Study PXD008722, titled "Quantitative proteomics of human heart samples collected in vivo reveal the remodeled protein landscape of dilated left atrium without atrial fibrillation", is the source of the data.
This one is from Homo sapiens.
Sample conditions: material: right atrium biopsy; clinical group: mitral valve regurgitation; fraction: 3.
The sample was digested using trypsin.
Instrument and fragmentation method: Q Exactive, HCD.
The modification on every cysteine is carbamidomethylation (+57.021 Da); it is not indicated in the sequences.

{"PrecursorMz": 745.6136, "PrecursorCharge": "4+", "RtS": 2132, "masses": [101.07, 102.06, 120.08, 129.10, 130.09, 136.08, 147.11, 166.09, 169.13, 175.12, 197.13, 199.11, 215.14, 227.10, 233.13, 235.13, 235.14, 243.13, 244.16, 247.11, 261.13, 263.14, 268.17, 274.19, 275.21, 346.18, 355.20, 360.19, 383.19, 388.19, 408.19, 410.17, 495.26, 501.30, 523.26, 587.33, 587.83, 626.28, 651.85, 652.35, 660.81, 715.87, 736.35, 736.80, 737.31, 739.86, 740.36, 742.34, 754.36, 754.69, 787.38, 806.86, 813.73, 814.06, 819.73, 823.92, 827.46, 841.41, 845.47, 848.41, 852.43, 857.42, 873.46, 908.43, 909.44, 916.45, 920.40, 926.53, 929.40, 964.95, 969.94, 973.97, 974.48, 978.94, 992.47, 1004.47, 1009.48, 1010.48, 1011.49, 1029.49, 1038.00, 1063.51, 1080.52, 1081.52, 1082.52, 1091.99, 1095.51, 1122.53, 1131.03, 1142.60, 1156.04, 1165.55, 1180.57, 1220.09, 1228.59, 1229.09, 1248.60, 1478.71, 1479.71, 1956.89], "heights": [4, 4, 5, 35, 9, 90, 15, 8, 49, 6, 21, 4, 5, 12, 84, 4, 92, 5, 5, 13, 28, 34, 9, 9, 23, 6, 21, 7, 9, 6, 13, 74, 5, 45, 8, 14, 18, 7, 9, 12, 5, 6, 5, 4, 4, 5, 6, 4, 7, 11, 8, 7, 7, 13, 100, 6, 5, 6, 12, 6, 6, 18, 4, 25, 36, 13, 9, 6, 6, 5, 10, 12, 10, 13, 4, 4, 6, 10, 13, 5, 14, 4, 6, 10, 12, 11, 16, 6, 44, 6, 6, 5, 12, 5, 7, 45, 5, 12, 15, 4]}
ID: YVM[Oxidation]LPVADQDQCIRHYEGSTVPEKK (0.99)
Calculated mass: 2978.4266 Da | Precursor error: -0.4 ppm | Cleavages seen: 15 of 24 | Precursor neutral mass: 2978.425 Da | Order not shown by the fragments: Y1-V2, C12-I13, R14-E17, G18-V21, P22-E23
Annotated peaks: y21(3+) 819.73, a2 235.14, immonium Y 136.08, internal-M[Oxidation]L-CO 233.13, b3 410.17, internal-PV-CO 169.13, y4 501.30, y21(2+) 1229.09, y19(2+) 1131.03, y1-H2O 129.10, b2 263.14, internal-M[Oxidation]L 261.13, y2 275.21, internal-PEK 355.20, internal-PV 197.13, y22(3+) 857.42, y18(2+) 1095.51, y1 147.11, y17(2+) 1038.00, internal-VM[Oxidation] 247.11, y15(2+) 916.45, y16(2+) 973.97, y8 845.47, y20(2+) 1180.57, internal-PE 227.10, y19(3+)+i 754.69, internal-PVAD 383.19, internal-PVA 268.17, y1-NH3 130.09, b4 523.26, y20(3+) 787.38, internal-PVADQD 626.28, y19(3+) 754.36, internal-VM[Oxidation]L 360.19, b3-CH4SO 346.18, y14(2+) 852.43, y12(2+) 715.87, y21-H2O(2+) 1220.09, y8-H2O 827.46, y17-NH3(2+) 1029.49, a4 495.26, immonium Q 101.07, immonium E 102.06, internal-PE-CO 199.11